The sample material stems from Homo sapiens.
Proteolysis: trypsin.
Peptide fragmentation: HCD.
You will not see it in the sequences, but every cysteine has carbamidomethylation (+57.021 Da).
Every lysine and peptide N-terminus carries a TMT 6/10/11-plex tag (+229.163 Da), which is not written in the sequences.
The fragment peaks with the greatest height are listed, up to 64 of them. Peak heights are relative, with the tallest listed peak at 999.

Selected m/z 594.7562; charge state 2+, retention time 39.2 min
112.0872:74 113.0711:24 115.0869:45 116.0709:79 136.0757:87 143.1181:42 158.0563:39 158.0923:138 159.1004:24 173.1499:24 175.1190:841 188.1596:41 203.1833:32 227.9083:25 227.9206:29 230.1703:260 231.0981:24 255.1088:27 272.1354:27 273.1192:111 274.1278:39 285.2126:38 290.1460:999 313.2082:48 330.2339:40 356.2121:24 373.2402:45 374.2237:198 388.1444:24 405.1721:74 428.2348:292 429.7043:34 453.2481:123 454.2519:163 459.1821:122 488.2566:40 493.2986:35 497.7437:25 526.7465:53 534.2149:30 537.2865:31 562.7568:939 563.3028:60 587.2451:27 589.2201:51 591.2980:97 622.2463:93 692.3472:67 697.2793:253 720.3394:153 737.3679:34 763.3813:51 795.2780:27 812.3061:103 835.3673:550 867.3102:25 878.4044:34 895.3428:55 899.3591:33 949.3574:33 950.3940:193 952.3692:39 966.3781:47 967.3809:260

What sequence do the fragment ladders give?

The precursor at m/z 594.7562 with charge 2+ has a neutral mass of 1187.498 Da.

y ladder, starting at 19.018 for water plus a proton, read from the C-terminus:
y1 175.1190: +156.1012 = R
y2 290.1460: +115.0270 = D
y3 405.1721: +115.0261 = D
y4 534.2149: +129.0428 = E
y5 697.2793: +163.0644 = Y
y6 812.3061: +115.0268 = D
Spacing between the final y ion and MH+: 376.20 = M(+15.99) with the terminal +229.16

Sequence matched: M[+15.9949]DYEDDR (theoretical mass 1187.497 Da).

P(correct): 99%
Assigned peaks:
* 175.12 = y1
* 290.15 = y2
* 405.17 = y3
* 534.21 = y4
* 697.28 = y5
* 812.31 = y6
* 899.36 = b5
* 158.09 = y1-NH3
* 272.14 = y2-H2O
* 273.12 = y2-NH3
* 388.14 = y3-NH3
* 795.28 = y6-NH3
* 428.23 = b2-CH4SO
* 591.30 = b3-CH4SO
* 720.34 = b4-CH4SO
* 835.37 = b5-CH4SO
* 950.39 = b6-CH4SO
* 562.76 = prec-CH4SO(2+)
* 112.09 = Imm-R-NH3
* 136.08 = Imm-Y
* 230.17 = cleaved tag